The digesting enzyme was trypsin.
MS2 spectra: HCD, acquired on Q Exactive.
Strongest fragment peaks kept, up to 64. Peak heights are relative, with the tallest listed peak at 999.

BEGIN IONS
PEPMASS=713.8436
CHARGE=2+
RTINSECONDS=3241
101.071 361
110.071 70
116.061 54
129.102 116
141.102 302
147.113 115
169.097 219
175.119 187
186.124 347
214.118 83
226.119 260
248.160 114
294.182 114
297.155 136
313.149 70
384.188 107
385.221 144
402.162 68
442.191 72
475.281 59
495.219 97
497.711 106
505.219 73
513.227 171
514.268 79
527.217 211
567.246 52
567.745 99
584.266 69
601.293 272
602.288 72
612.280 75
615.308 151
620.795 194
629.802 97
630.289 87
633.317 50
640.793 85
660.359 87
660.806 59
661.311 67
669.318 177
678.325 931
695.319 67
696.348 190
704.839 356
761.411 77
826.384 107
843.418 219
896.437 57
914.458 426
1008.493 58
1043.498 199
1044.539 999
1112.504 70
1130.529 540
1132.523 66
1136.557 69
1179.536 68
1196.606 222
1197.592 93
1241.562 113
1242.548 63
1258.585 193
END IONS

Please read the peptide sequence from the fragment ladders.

The precursor is at m/z 713.8436, its charge is 2+, and its neutral mass is 1425.673 Da.

y ladder from the C-terminus, baseline water + proton = 19.018:
y1 147.113: +128.095 = K
y2 248.160: +101.047 = T
y3 385.221: +137.061 = H
y4 514.268: +129.047 = E
y5 601.293: +87.025 = S
y7 843.418: +242.125 = a gap that fits E + L/I, or K + N (order open)
y8 914.458: +71.040 = A
y9 1043.498: +129.040 = perhaps E
y10 1130.529: +87.031 = S
y11 1258.585: +128.056 = Q
How far from the last y ion to MH+? 168.09 = a gap that fits A + P (order open)

b ions, from the N-terminus, starting at a proton (1.007):
b2 169.097: +168.090 = a gap that fits A + P (order open)
b3 297.155: +128.058 = Q
b4 384.188: +87.033 = S
b5 513.227: +129.039 = perhaps E
b6 584.266: +71.039 = A
b8 826.384: +242.118 = a gap that fits E + L/I, or K + N, or N + Q (order open)
b? 1179.536: +353.152 = residues left unassigned
Step from the last b ion to MH+ less water: 229.13 = a gap that fits K + T (order open)

Sequence with mass gaps: <168.090>QS<129.039>A<242.118>SEHTK.

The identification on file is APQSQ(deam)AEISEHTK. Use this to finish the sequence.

Gap 168.090 -> AP (168.090)
Gap 129.039 -> Q(deam) (129.043)
Gap 242.118 -> EI (242.127)
Calculated mass 1425.674 Da; observed 1425.673 Da.

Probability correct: 99%
Identified fragments: y12++ at 678.325 | y10 at 1130.529 | y8 at 914.458 | Q immonium at 101.071 | parent-H2O++ at 704.839 | a2 at 141.102 | y5 at 601.293 | internal PQ at 226.119 | b2 at 169.097 | y7 at 843.418 | y9 at 1043.498 | y11-H2O++ at 620.795 | y11 at 1258.585 | y12-H2O++ at 669.318 | b5 at 513.227 | y3 at 385.221 | b3 at 297.155 | y1-H2O at 129.102 | y1 at 147.113 | y2 at 248.160 | y11-NH3 at 1241.562 | b4 at 384.188 | b8 at 826.384 | b5-H2O at 495.219 | y11++ at 629.802 | b12++ at 640.793 | y4 at 514.268 | internal PQSQ(deam) at 442.191 | H immonium at 110.071 | internal PQS at 313.149 | b6 at 584.266 | b11 at 1179.536 | y8-H2O at 896.437 | b6-NH3 at 567.246